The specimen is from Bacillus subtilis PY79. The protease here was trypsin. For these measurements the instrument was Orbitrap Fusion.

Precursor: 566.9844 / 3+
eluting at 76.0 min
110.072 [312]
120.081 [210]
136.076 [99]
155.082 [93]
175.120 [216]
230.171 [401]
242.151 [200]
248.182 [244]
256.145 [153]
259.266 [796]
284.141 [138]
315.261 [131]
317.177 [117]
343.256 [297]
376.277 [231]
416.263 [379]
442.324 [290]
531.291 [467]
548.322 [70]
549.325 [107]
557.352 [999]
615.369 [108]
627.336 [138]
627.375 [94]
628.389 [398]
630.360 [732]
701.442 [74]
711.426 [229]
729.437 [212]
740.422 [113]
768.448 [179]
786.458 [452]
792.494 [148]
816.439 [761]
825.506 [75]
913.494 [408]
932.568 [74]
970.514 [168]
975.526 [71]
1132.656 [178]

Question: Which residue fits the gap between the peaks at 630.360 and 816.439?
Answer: A gap of 186.079 fits tryptophan (W), residue mass 186.079.

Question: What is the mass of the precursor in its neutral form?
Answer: It is 1697.931 Da, since (m/z − 1.00728) × 3 gives that value.

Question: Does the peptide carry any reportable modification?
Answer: Yes, modified as follows: a TMT 6/10/11-plex tag on the N-terminus and deamidation on N3.

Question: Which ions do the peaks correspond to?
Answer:
155.082	internal GP
175.120	y1+
230.171	whole tag
242.151	internal QL
256.145	internal PW-CO
284.141	internal PW
315.261	a1+
343.256	b1+
416.263	y3+
442.324	b2+
531.291	y4+
557.352	b3+
628.389	b4+
630.360	y5+
701.442	a5+
711.426	b5-H2O+
729.437	b5+
768.448	b6-H2O+
786.458	b6+
816.439	y6+
913.494	y7+
970.514	y8+

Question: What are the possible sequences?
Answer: (+229.16)-IVN(+0.98)ATGPWVDQLR (prob. 0.99)

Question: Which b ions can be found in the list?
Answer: b1, b2, b3, b4, b5 and b6.

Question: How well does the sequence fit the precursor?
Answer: m/z (calc) = 566.9841; error = +0.6 ppm.